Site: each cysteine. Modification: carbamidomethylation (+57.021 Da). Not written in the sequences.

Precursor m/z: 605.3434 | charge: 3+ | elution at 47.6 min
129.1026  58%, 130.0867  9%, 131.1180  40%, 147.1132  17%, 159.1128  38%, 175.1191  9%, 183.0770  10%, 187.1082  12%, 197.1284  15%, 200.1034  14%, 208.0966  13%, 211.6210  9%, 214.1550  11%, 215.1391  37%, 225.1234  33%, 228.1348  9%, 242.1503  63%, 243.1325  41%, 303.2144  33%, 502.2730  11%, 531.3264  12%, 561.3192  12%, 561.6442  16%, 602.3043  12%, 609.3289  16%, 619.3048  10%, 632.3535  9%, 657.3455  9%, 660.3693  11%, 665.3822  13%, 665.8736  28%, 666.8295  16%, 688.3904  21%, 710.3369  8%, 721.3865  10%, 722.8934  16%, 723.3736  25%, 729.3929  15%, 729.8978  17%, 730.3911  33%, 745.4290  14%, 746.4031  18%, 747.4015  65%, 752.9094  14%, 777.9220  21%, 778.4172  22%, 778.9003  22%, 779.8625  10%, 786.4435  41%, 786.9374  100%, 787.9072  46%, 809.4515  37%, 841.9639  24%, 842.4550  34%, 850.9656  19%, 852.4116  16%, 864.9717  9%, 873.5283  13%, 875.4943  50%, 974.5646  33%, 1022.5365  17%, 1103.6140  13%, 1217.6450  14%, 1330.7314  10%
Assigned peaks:
mz,ion
147.1132,y1
303.2144,y2
531.3264,y4
660.3693,y5
747.4015,y6
875.4943,y7
974.5646,y8
1103.6140,y9
1217.6450,y10
609.3289,y10++
1330.7314,y11
665.8736,y11++
730.3911,y12++
786.9374,y13++
850.9656,y14++
242.1503,b2
129.1026,y1-H2O
130.0867,y1-NH3
729.3929,y6-H2O
721.3865,y12-H2O++
777.9220,y13-H2O++
778.4172,y13-NH3++
841.9639,y14-H2O++
842.4550,y14-NH3++
225.1234,b2-NH3
214.1550,a2
215.1391,LE-CO internal
228.1348,LN internal
243.1325,LE internal
Proposed peptide: IQLELNQ[Deamidated]VKSEIDRK
Confidence: 0.80
Other contenders: IQLELN[Deamidated]QVKSEIDRK 0.20
Neutral mass: 1813.008 Da

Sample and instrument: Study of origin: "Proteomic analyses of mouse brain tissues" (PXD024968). organism=Mus musculus. Proteolysis was carried out with trypsin. Fragmentation was carried out by HCD, with Q Exactive HF as the instrument.